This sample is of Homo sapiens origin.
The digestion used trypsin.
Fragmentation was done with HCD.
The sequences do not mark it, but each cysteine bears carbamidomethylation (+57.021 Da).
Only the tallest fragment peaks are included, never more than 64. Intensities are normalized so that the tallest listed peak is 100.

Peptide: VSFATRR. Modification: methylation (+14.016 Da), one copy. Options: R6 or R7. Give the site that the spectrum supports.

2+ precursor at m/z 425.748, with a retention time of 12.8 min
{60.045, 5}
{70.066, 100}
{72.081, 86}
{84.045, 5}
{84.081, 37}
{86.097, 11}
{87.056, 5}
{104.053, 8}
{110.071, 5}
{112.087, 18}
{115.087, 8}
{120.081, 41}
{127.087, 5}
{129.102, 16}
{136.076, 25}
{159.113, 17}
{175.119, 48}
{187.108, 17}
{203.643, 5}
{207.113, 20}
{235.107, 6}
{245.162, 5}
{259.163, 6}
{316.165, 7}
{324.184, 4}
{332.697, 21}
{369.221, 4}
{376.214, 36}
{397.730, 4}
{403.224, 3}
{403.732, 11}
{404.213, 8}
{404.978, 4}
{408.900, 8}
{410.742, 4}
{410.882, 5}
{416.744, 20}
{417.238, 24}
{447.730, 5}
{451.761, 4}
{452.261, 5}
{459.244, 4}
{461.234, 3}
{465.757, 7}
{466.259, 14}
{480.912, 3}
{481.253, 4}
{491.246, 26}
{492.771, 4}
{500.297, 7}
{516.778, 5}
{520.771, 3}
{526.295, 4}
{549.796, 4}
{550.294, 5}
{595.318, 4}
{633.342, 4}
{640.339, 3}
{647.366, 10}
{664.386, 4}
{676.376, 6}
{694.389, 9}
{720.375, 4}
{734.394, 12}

The signal assigned to y(1) at 175.119 and b(6) at 676.376 is compatible with R6 and not with R7. VSFATR[Methyl]R, modified at R6.

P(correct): 0.95
Peak annotations: {"Imm-V": 72.08, "y(1)": 175.12, "Imm-F": 120.08, "y(6) 2+": 376.21, "prec-NH3 2+": 417.24, "y(5) 2+": 332.70, "internal SF-CO": 207.11, "prec-H2O 2+": 416.74, "Imm-R-NH3": 112.09, "a(2)": 159.11, "b(2)": 187.11, "y(6)-NH3": 734.39, "y(5)-NH3": 647.37, "y(4)-NH3": 500.30, "b(3)-H2O": 316.17, "b(6)": 676.38, "y(4) 2+": 259.16, "internal SF": 235.11, "Imm-S": 60.05, "y(5)": 664.39, "y(5)-NH3 2+": 324.18}